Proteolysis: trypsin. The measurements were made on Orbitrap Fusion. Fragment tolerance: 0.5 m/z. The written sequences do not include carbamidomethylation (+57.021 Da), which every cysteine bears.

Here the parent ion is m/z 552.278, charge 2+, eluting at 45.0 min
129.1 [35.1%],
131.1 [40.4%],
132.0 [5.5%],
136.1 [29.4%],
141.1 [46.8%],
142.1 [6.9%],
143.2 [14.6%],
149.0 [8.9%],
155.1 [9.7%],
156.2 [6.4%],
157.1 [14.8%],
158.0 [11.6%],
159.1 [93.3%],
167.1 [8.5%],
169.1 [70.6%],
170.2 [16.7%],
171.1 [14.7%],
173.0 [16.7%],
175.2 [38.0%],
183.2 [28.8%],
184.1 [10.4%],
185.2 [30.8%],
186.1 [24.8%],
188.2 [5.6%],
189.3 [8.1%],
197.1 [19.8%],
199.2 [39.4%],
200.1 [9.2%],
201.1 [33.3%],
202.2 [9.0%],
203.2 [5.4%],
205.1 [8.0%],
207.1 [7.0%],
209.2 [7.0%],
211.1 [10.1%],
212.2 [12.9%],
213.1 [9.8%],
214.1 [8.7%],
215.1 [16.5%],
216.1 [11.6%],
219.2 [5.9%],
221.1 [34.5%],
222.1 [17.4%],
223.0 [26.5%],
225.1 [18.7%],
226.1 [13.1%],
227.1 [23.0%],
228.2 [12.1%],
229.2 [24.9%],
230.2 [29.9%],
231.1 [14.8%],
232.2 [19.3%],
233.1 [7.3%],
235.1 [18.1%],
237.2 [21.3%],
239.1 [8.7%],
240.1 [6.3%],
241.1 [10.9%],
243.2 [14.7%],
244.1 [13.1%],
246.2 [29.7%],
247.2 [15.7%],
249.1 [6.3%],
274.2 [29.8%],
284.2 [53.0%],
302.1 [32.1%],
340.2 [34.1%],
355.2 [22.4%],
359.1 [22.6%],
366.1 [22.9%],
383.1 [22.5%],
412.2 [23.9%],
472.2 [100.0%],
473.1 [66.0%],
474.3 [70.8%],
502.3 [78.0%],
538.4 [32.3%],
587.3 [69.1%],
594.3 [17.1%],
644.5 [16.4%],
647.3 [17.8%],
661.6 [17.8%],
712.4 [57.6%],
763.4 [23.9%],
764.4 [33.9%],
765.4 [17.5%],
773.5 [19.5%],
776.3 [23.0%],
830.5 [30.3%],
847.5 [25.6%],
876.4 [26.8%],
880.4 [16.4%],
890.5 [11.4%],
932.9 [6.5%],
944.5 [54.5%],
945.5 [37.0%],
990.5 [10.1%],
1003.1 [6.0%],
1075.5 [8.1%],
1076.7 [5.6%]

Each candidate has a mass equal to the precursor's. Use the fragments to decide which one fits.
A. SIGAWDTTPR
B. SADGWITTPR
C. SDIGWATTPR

Option B: SADGWITTPR. Matched b and y ions stand at 3 for A, 9 for B and 4 for C.

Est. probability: 99%
Fragment assignments: a2 = 131.1, b2-H2O = 141.1, y1 = 175.2, a3 = 246.2, b3 = 274.2, y3-H2O = 355.2, y4 = 474.3, y5 = 587.3, y6 = 773.5, y7 = 830.5, y8 = 945.5